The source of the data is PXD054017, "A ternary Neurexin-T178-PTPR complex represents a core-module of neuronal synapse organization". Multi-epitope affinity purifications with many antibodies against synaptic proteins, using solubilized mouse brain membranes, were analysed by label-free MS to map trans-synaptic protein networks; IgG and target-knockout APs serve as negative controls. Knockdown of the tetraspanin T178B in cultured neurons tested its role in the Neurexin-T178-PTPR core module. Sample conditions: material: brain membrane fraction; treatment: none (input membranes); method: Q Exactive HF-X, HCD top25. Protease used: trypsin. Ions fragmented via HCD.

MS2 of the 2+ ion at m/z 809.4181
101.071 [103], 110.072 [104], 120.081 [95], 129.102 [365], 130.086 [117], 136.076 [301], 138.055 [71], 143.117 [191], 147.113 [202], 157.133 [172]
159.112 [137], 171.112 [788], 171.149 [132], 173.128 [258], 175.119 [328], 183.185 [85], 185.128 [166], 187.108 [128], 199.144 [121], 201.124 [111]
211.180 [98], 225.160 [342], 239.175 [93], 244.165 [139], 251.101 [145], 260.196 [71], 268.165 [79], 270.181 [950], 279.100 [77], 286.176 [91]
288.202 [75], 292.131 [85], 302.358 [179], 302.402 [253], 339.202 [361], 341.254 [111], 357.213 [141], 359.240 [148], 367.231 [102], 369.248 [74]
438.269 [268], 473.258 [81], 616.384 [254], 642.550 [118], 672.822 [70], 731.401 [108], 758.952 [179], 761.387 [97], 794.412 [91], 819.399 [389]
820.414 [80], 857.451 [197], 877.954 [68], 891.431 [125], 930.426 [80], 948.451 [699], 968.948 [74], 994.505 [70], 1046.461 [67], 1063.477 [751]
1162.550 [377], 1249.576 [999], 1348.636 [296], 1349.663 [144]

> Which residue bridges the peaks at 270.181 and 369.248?
Subtraction gives 99.067, which matches the residue mass of valine (V) (99.068).

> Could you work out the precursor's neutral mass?
A neutral mass of 1616.822 Da follows from (m/z − 1.00728) × 2.

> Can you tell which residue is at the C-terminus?
Arginine, R.

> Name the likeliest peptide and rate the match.
* VAVVSVDGC[Carbamidomethyl]DTGVALR (confident, 99%)

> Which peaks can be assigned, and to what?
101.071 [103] n/a, 110.072 [104] n/a, 120.081 [95] n/a, 129.102 [365] n/a, 130.086 [117] n/a, 136.076 [301] n/a, 138.055 [71] n/a, 143.117 [191] a2, 147.113 [202] n/a, 157.133 [172] internal-AL-CO
159.112 [137] internal-VS-CO, 171.112 [788] b2, 171.149 [132] internal-VV-CO, 173.128 [258] n/a, 175.119 [328] y1, 183.185 [85] n/a, 185.128 [166] internal-AL, 187.108 [128] internal-VS, 199.144 [121] internal-VV, 201.124 [111] n/a
211.180 [98] n/a, 225.160 [342] n/a, 239.175 [93] n/a, 244.165 [139] n/a, 251.101 [145] n/a, 260.196 [71] n/a, 268.165 [79] internal-VVS-H2O, 270.181 [950] b3, 279.100 [77] n/a, 286.176 [91] internal-VVS
288.202 [75] y2, 292.131 [85] n/a, 302.358 [179] n/a, 302.402 [253] n/a, 339.202 [361] n/a, 341.254 [111] a4, 357.213 [141] internal-AVVS, 359.240 [148] y3, 367.231 [102] n/a, 369.248 [74] b4
438.269 [268] b5-H2O, 473.258 [81] n/a, 616.384 [254] y6, 642.550 [118] n/a, 672.822 [70] n/a, 731.401 [108] y7, 758.952 [179] n/a, 761.387 [97] n/a, 794.412 [91] n/a, 819.399 [389] n/a
820.414 [80] n/a, 857.451 [197] n/a, 877.954 [68] n/a, 891.431 [125] y8, 930.426 [80] n/a, 948.451 [699] y9, 968.948 [74] n/a, 994.505 [70] n/a, 1046.461 [67] y10-NH3, 1063.477 [751] y10
1162.550 [377] y11, 1249.576 [999] y12, 1348.636 [296] y13, 1349.663 [144] n/a

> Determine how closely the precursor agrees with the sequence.
m/z calculated: 809.4169. Resulting error: +1.5 ppm.

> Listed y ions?
y1, y2, y3, y6, y7, y8, y9, y10, y11, y12 and y13.

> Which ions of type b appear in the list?
b2, b3 and b4.

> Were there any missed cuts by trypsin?
It has none.